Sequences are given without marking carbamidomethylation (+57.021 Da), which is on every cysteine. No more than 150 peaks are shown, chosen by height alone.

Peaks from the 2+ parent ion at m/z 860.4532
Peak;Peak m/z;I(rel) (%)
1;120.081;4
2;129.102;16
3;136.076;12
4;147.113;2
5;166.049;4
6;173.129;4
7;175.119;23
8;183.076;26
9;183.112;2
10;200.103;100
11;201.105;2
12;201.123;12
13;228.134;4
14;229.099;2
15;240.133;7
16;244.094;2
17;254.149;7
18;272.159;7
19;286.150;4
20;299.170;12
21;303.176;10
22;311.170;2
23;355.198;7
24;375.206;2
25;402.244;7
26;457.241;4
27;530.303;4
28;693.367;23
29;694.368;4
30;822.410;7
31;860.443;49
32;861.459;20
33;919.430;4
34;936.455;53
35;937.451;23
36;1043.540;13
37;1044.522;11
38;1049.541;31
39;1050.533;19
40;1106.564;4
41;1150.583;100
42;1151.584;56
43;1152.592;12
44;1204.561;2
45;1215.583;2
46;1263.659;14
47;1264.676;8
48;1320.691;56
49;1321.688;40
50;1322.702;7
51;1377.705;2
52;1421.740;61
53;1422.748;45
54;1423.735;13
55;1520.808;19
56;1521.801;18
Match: AQVTGITINEYQVQR
Match probability: 99%
Mods: none
Formula: C74H122N22O25
Calculated monoisotopic mass: 1718.8951 Da
Explained intensity: 81%
Bonds covered: 13 of 14
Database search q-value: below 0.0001
Taxon: Arabidopsis thaliana
Order not fixed by the main ion series: A1-Q2
Annotated peaks: 136.076 Imm-Y, 173.129 int(VT-CO), 175.119 y1+, 183.076 b2-NH3+, 183.112 int(VT-H2O), 200.103 b2+, 201.105 b2+ 13C, 201.123 int(VT), 228.134 int(QV), 244.094 int(NE), 254.149 int(TGI-H2O), 272.159 int(TGI), 286.150 y2-NH3+, 299.170 b3+, 303.176 y2+, 402.244 y3+, 457.241 b5+, 530.303 y4+, 693.367 y5+, 694.368 y5+ 13C, 822.410 y6+, 919.430 y7-NH3+, 936.455 y7+, 937.451 y7+ 13C, 1049.541 y8+, 1150.583 y9+, 1151.584 y9+ 13C, 1152.592 y9+ 13C2, 1263.659 y10+, 1320.691 y11+, 1321.688 y11+ 13C, 1322.702 y11+ 13C2, 1421.740 y12+, 1422.748 y12+ 13C, 1520.808 y13+, 1521.801 y13+ 13C

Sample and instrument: The biological material was derived from Arabidopsis thaliana. Conditions of this sample: strain: Col-0; material: roots; treatment: naphthyl acetic acid; dose: 5 µM; time: 3 days after treatment (17 days growth); medium: 0.3x Murashige and Skoog, 1% sucrose, liquid; extract: anti-GFP co-immunoprecipitation of crosslinked microsomes. The enzyme used for digestion was trypsin. Analysis was carried out on Q Exactive.